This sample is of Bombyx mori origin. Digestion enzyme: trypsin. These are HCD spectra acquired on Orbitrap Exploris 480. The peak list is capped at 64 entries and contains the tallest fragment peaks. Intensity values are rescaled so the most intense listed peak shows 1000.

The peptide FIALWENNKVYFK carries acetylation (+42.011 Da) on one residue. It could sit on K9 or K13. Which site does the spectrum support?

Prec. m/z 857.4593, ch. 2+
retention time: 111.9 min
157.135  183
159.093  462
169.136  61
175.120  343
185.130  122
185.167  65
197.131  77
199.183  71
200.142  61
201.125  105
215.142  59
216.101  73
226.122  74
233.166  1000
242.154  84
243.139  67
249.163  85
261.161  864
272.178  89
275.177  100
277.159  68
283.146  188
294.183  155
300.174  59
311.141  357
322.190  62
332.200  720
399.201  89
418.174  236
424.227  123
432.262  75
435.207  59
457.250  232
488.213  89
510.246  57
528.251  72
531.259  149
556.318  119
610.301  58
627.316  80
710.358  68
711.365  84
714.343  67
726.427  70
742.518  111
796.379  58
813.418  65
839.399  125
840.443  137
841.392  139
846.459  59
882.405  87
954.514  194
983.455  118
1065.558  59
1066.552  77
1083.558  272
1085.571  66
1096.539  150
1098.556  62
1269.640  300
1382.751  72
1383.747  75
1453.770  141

K9 fits y2 at 294.183, y3 at 457.250 and y4 at 556.318; the alternative, K13, fails to. Modification site K9, peptide FIALWENNK(+42.01)VYFK.

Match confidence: 0.90
Identified fragments: a2 (233.166) | b2 (261.161) | b3 (332.200) | imm W (159.093) | int(YF) (311.141) | y9 (1269.640) | y8 (1083.558) | y3 (457.250) | y7 (954.514) | int(YF-28) (283.146) | int(IA-28) (157.135) | y2 (294.183) | y11 (1453.770) | int(IA) (185.130) | y4 (556.318) | int(LW-28) (272.178) | int(NNK(+42.01)) (399.201) | y5 (726.427) | y2-17 (277.159) | int(LW) (300.174)